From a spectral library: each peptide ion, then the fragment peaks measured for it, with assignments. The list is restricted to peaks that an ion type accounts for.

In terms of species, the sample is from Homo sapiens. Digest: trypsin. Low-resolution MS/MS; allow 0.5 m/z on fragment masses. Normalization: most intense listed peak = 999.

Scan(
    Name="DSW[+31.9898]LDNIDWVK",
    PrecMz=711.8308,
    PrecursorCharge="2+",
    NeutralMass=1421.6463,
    msms=[(246.12, 48, "y2+"), (403.11, 175, "b3-H2O+"), (404.21, 41, "b3-H2O+ isotope"), (421.13, 384, "b3+"), (432.20, 215, "y3+"), (433.15, 43, "y3+ isotope"), (534.24, 200, "b4+"), (535.32, 82, "b4+ isotope"), (547.19, 658, "y4+"), (548.33, 178, "y4+ isotope"), (610.94, 394, "y9++"), (649.25, 144, "b5+"), (654.40, 111, "y10++"), (660.42, 163, "y5+"), (702.62, 317, "prec-H2O++"), (746.22, 63, "b6-NH3+"), (763.25, 38, "b6+"), (774.42, 247, "y6+"), (775.40, 87, "y6+ isotope"), (859.38, 168, "b7-NH3+"), (860.33, 49, "b7-NH3+ isotope"), (876.31, 285, "b7+"), (877.42, 102, "b7+ isotope"), (889.48, 999, "y7+"), (890.48, 436, "y7+ isotope"), (973.52, 48, "b8-H2O+"), (985.42, 33, "y8-NH3+"), (991.31, 135, "b8+"), (992.38, 40, "b8+ isotope"), (1002.49, 456, "y8+"), (1003.55, 168, "y8+ isotope"), (1159.36, 67, "b9-H2O+"), (1160.50, 70, "b9-NH3+"), (1161.57, 37, "b9-NH3+ isotope"), (1177.41, 115, "b9+"), (1178.51, 73, "b9+ isotope"), (1220.71, 88, "y9+"), (1258.57, 44, "b10-H2O+"), (1259.43, 87, "b10-NH3+"), (1276.52, 234, "b10+"), (1277.57, 123, "b10+ isotope")]
)
Probability correct: 0.90